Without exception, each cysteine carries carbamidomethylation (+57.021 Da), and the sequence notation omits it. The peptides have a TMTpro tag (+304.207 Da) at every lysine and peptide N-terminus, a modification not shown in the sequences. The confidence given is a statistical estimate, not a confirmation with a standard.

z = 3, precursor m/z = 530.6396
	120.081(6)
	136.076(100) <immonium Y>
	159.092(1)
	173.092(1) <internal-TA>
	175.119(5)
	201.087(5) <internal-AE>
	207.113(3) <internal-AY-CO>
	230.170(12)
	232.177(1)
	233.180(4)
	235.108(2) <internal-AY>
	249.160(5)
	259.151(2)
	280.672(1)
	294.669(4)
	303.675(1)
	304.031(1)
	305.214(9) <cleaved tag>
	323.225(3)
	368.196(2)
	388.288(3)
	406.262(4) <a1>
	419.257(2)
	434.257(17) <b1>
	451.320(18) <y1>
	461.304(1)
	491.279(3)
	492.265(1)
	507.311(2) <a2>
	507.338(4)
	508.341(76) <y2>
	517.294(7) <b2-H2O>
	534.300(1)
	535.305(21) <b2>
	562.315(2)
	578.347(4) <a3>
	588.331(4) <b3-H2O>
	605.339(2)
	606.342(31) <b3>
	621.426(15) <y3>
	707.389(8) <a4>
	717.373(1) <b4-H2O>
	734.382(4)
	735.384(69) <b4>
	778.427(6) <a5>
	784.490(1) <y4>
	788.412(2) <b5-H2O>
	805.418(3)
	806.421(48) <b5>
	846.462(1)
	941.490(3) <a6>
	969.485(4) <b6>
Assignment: ETAEAYLGK - very high, 99%
PTMs: only the fixed ones; Calculated monoisotopic mass: 1588.8958 Da; Explained intensity: 86%; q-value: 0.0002; Protein: Endoplasmic reticulum chaperone BiP (Hspa5, P06761); Protein positions: 155-163; Taxon: Rattus norvegicus

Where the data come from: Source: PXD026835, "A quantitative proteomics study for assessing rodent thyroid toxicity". The biological source of the sample is Rattus norvegicus. Sample details: strain: Wistar (RjHan:WI), male; material: liver; fraction: 2. Protease: trypsin. Mass spectrometer: Q Exactive HF. Fragmentation method: HCD.